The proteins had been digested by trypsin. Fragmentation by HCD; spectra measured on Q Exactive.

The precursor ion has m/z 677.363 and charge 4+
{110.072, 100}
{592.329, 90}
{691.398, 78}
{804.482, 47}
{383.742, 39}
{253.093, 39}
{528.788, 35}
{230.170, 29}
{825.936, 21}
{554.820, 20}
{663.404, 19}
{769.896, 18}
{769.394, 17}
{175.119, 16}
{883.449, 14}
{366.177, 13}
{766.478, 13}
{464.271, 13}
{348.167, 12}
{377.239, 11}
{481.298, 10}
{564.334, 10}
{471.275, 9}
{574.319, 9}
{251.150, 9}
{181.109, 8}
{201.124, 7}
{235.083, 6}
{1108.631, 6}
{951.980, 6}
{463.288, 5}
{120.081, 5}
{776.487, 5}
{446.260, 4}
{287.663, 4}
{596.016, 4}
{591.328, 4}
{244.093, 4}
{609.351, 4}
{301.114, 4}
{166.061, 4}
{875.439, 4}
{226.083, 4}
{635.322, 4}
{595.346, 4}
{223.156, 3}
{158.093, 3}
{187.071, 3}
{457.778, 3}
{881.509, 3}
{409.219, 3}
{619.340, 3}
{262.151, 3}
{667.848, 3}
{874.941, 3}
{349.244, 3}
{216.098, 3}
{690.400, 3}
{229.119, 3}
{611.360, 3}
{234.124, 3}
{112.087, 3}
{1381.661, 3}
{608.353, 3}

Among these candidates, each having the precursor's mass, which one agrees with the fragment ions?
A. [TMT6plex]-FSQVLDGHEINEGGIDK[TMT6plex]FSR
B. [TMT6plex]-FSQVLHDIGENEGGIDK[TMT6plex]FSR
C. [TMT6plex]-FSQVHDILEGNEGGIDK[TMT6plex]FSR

Which one? B, [TMT6plex]-FSQVLHDIGENEGGIDK[TMT6plex]FSR. The counts of b and y ions that match are 15 for A, 20 for B and 16 for C.

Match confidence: 0.99
Fragment ions: immonium H = 110.072, immonium R-NH3 = 112.087, immonium F = 120.081, y1-NH3 = 158.093, y1 = 175.119, int(GE) = 187.071, int(DI-CO) = 201.124, int(SQ) = 216.098, int(LH-CO) = 223.156, int(EN-H2O) = 226.083, int(DI) = 229.119, tag ion = 230.170, int(EN) = 244.093, int(LH) = 251.150, int(HD) = 253.093, y2 = 262.151, int(GEN) = 301.114, a1 = 349.244, int(LHD) = 366.177, b1 = 377.239, y4^2 = 383.742, y3 = 409.219, b2-H2O = 446.260, b2 = 464.271, b6^2 = 471.275, b7^2 = 528.788, y8^2 = 554.820, a3 = 564.334, b3-H2O = 574.319, b3 = 592.329, y9^2 = 619.340, a4 = 663.404, y10-NH3^2 = 667.848, b4 = 691.398, y4 = 766.478, y12^2 = 769.394, y12^2 iso1 = 769.896, a5 = 776.487, b5 = 804.482, y13^2 = 825.936, y14-NH3^2 = 874.941, y14-NH3^2 iso1 = 875.439, y5 = 881.509, y14^2 = 883.449, y15^2 = 951.980, y8 = 1108.631